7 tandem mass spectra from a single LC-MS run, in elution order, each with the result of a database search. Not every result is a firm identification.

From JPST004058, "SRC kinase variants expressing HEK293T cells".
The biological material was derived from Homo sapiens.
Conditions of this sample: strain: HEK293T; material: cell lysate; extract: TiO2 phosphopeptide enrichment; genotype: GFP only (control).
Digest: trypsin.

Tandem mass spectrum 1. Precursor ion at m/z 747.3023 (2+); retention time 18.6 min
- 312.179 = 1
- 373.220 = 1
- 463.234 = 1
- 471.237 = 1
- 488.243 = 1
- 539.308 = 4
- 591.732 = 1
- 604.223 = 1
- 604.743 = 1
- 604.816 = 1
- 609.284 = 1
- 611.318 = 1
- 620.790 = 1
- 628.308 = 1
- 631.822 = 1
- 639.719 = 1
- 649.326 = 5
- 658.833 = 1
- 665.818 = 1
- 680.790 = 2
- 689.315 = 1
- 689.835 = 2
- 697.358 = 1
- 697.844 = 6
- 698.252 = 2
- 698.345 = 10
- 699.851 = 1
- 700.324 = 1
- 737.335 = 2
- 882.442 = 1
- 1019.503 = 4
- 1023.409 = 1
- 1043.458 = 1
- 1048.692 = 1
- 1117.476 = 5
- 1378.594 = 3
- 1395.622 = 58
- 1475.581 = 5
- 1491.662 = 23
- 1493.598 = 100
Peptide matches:
1. RRS[Phospho]MS[Phospho]IDDTPR (55%)
Peak annotations:
- 312.179 = 1 ?
- 373.220 = 1 y3
- 463.234 = 1 ?
- 471.237 = 1 ?
- 488.243 = 1 y4
- 539.308 = 4 ?
- 591.732 = 1 ?
- 604.223 = 1 ?
- 604.743 = 1 ?
- 604.816 = 1 ?
- 609.284 = 1 ?
- 611.318 = 1 ?
- 620.790 = 1 ?
- 628.308 = 1 ?
- 631.822 = 1 ?
- 639.719 = 1 ?
- 649.326 = 5 ?
- 658.833 = 1 ?
- 665.818 = 1 ?
- 680.790 = 2 ?
- 689.315 = 1 ?
- 689.835 = 2 ?
- 697.358 = 1 ?
- 697.844 = 6 ?
- 698.252 = 2 ?
- 698.345 = 10 y6-H2O
- 699.851 = 1 ?
- 700.324 = 1 ?
- 737.335 = 2 ?
- 882.442 = 1 ?
- 1019.503 = 4 ?
- 1023.409 = 1 b8-H3PO4
- 1043.458 = 1 ?
- 1048.692 = 1 ?
- 1117.476 = 5 ?
- 1378.594 = 3 ?
- 1395.622 = 58 ?
- 1475.581 = 5 ?
- 1491.662 = 23 ?
- 1493.598 = 100 p

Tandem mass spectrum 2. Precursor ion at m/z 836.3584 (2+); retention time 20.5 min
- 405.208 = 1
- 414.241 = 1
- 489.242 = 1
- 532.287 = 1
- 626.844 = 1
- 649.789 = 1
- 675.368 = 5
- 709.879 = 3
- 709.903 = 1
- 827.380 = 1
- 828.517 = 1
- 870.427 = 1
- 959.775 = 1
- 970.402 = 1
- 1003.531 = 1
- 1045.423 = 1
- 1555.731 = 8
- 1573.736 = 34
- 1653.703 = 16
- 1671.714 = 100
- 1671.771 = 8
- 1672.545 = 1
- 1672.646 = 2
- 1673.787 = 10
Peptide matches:
1. ENRDIEIS[Phospho]TEEEK (40%)
2. ENRDIEIST[Phospho]EEEK (20%)
The doubt is over which residue is modified.
Peak annotations under the best match:
- 405.208 = 1 ?
- 414.241 = 1 ?
- 489.242 = 1 ?
- 532.287 = 1 ?
- 626.844 = 1 ?
- 649.789 = 1 b11-H3PO4^2
- 675.368 = 5 ?
- 709.879 = 3 ?
- 709.903 = 1 ?
- 827.380 = 1 ?
- 828.517 = 1 ?
- 870.427 = 1 b7
- 959.775 = 1 ?
- 970.402 = 1 ?
- 1003.531 = 1 ?
- 1045.423 = 1 ?
- 1555.731 = 8 ?
- 1573.736 = 34 ?
- 1653.703 = 16 ?
- 1671.714 = 100 p
- 1671.771 = 8 ?
- 1672.545 = 1 ?
- 1672.646 = 2 ?
- 1673.787 = 10 ?

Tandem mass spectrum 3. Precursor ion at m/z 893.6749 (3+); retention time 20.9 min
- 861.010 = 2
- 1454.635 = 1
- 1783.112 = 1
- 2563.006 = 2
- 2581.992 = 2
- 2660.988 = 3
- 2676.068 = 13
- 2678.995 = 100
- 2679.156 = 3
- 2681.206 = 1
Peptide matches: none found

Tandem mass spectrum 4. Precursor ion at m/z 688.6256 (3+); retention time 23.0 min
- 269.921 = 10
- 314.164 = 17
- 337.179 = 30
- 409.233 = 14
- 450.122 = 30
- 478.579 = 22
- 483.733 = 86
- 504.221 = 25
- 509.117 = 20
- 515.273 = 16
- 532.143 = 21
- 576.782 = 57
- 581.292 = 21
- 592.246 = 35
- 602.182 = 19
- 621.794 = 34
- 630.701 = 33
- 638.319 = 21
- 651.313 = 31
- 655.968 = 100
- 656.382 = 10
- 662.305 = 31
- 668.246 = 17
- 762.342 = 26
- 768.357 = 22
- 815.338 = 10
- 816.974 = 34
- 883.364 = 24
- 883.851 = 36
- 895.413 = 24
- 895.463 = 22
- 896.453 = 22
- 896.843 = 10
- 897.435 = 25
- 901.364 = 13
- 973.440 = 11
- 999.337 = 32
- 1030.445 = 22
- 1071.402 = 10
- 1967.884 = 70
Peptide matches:
1. S[Phospho]TGRGEEDSVAQWGDHPR (65%)
2. ST[Phospho]GRGEEDSVAQWGDHPR (20%)
The doubt is over which residue is modified.
Peak annotations under the best match:
- 269.921 = 10 ?
- 314.164 = 17 ?
- 337.179 = 30 ?
- 409.233 = 14 y3
- 450.122 = 30 ?
- 478.579 = 22 ?
- 483.733 = 86 y8^2
- 504.221 = 25 ?
- 509.117 = 20 ?
- 515.273 = 16 ?
- 532.143 = 21 ?
- 576.782 = 57 y10^2
- 581.292 = 21 ?
- 592.246 = 35 ?
- 602.182 = 19 ?
- 621.794 = 34 ?
- 630.701 = 33 ?
- 638.319 = 21 ?
- 651.313 = 31 ?
- 655.968 = 100 p-H3PO4^3
- 656.382 = 10 ?
- 662.305 = 31 ?
- 668.246 = 17 b6
- 762.342 = 26 ?
- 768.357 = 22 ?
- 815.338 = 10 ?
- 816.974 = 34 ?
- 883.364 = 24 ?
- 883.851 = 36 ?
- 895.413 = 24 y7
- 895.463 = 22 ?
- 896.453 = 22 ?
- 896.843 = 10 b16^2
- 897.435 = 25 ?
- 901.364 = 13 b9-H3PO4
- 973.440 = 11 ?
- 999.337 = 32 b9
- 1030.445 = 22 ?
- 1071.402 = 10 ?
- 1967.884 = 70 ?

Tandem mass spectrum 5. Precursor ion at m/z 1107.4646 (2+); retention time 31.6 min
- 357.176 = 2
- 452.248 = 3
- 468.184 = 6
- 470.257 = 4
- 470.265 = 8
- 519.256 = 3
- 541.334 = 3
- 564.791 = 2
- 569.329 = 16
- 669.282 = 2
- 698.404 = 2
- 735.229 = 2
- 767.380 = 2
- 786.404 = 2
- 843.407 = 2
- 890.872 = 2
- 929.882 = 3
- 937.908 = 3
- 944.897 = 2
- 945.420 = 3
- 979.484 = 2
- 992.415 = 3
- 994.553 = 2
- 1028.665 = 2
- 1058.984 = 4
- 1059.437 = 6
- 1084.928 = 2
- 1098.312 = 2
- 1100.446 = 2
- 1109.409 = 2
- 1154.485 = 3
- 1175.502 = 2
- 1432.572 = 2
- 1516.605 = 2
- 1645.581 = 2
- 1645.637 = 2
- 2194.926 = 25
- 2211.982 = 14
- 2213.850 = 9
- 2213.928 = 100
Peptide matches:
1. DQLLVESC[Carbamidomethyl]DNEELNSS[Phospho]PGK (90%)
Bonds covered: 7 of 18
Peak annotations:
- 357.176 = 2 b3
- 452.248 = 3 b4-H2O
- 468.184 = 6 y4
- 470.257 = 4 ?
- 470.265 = 8 b4
- 519.256 = 3 ?
- 541.334 = 3 a5
- 564.791 = 2 ?
- 569.329 = 16 b5
- 669.282 = 2 ?
- 698.404 = 2 ?
- 735.229 = 2 ?
- 767.380 = 2 b7-H2O
- 786.404 = 2 ?
- 843.407 = 2 ?
- 890.872 = 2 ?
- 929.882 = 3 ?
- 937.908 = 3 ?
- 944.897 = 2 ?
- 945.420 = 3 b8
- 979.484 = 2 ?
- 992.415 = 3 ?
- 994.553 = 2 ?
- 1028.665 = 2 ?
- 1058.984 = 4 ?
- 1059.437 = 6 ?
- 1084.928 = 2 ?
- 1098.312 = 2 ?
- 1100.446 = 2 ?
- 1109.409 = 2 ?
- 1154.485 = 3 y10
- 1175.502 = 2 ?
- 1432.572 = 2 b12
- 1516.605 = 2 ?
- 1645.581 = 2 y14
- 1645.637 = 2 ?
- 2194.926 = 25 ?
- 2211.982 = 14 ?
- 2213.850 = 9 ?
- 2213.928 = 100 p

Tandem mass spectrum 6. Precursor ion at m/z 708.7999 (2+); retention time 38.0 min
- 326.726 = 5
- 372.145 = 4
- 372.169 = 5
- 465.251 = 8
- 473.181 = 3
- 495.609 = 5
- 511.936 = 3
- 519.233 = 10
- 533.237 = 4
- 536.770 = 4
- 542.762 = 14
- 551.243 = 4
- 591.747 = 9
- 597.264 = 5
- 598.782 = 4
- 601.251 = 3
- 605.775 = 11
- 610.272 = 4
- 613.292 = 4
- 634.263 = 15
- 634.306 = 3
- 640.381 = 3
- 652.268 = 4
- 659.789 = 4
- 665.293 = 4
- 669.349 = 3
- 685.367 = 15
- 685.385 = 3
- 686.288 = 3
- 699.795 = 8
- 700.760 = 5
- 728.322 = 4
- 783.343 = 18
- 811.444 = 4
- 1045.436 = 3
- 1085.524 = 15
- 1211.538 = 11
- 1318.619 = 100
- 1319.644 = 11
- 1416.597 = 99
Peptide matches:
1. SFHFDPLSS[Phospho]GSR (35%)
2. SFHFDPLSSGS[Phospho]R (35%)
3. SFHFDPLS[Phospho]SGSR (30%)
The doubt is over which residue is modified.
Peak annotations under the best match:
- 326.726 = 5 ?
- 372.145 = 4 ?
- 372.169 = 5 b3
- 465.251 = 8 ?
- 473.181 = 3 ?
- 495.609 = 5 ?
- 511.936 = 3 ?
- 519.233 = 10 b4
- 533.237 = 4 ?
- 536.770 = 4 ?
- 542.762 = 14 y10-H3PO4^2
- 551.243 = 4 ?
- 591.747 = 9 y10^2
- 597.264 = 5 ?
- 598.782 = 4 ?
- 601.251 = 3 ?
- 605.775 = 11 ?
- 610.272 = 4 ?
- 613.292 = 4 ?
- 634.263 = 15 b5
- 634.306 = 3 ?
- 640.381 = 3 ?
- 652.268 = 4 ?
- 659.789 = 4 ?
- 665.293 = 4 y11^2
- 669.349 = 3 ?
- 685.367 = 15 y7-H3PO4
- 685.385 = 3 ?
- 686.288 = 3 y6
- 699.795 = 8 p-H2O^2
- 700.760 = 5 ?
- 728.322 = 4 ?
- 783.343 = 18 y7
- 811.444 = 4 ?
- 1045.436 = 3 y9
- 1085.524 = 15 ?
- 1211.538 = 11 ?
- 1318.619 = 100 ?
- 1319.644 = 11 ?
- 1416.597 = 99 p

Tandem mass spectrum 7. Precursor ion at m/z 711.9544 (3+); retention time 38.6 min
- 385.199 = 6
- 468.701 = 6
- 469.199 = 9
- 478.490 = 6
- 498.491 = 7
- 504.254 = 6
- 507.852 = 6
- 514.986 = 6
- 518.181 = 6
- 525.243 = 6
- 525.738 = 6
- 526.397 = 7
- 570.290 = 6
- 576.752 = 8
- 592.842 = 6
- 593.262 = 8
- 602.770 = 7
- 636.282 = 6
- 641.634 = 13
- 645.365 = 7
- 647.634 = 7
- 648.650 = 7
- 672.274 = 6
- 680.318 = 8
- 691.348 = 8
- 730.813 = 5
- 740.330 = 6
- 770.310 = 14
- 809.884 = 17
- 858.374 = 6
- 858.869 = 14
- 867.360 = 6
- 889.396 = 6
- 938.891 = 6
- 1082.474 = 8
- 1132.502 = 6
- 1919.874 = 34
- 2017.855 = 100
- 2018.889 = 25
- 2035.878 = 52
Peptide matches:
1. EEC[Carbamidomethyl]PRPMSIS[Phospho]PPDFS[Phospho]PK (85%)
2. EEC[Carbamidomethyl]PRPMS[Phospho]ISPPDFS[Phospho]PK (5%)
The doubt is over which residue is modified.
Bonds covered: 4 of 16
Peak annotations under the best match:
- 385.199 = 6 y7-H3PO4^2
- 468.701 = 6 y8-H3PO4^2
- 469.199 = 9 ?
- 478.490 = 6 ?
- 498.491 = 7 ?
- 504.254 = 6 ?
- 507.852 = 6 ?
- 514.986 = 6 ?
- 518.181 = 6 ?
- 525.243 = 6 y9-H3PO4^2
- 525.738 = 6 ?
- 526.397 = 7 ?
- 570.290 = 6 ?
- 576.752 = 8 ?
- 592.842 = 6 ?
- 593.262 = 8 ?
- 602.770 = 7 ?
- 636.282 = 6 ?
- 641.634 = 13 ?
- 645.365 = 7 ?
- 647.634 = 7 ?
- 648.650 = 7 ?
- 672.274 = 6 b5
- 680.318 = 8 ?
- 691.348 = 8 ?
- 730.813 = 5 ?
- 740.330 = 6 ?
- 770.310 = 14 y6
- 809.884 = 17 ?
- 858.374 = 6 y14^2
- 858.869 = 14 ?
- 867.360 = 6 y7
- 889.396 = 6 y15-H3PO4^2
- 938.891 = 6 ?
- 1082.474 = 8 b9-H2O
- 1132.502 = 6 ?
- 1919.874 = 34 ?
- 2017.855 = 100 ?
- 2018.889 = 25 ?
- 2035.878 = 52 ?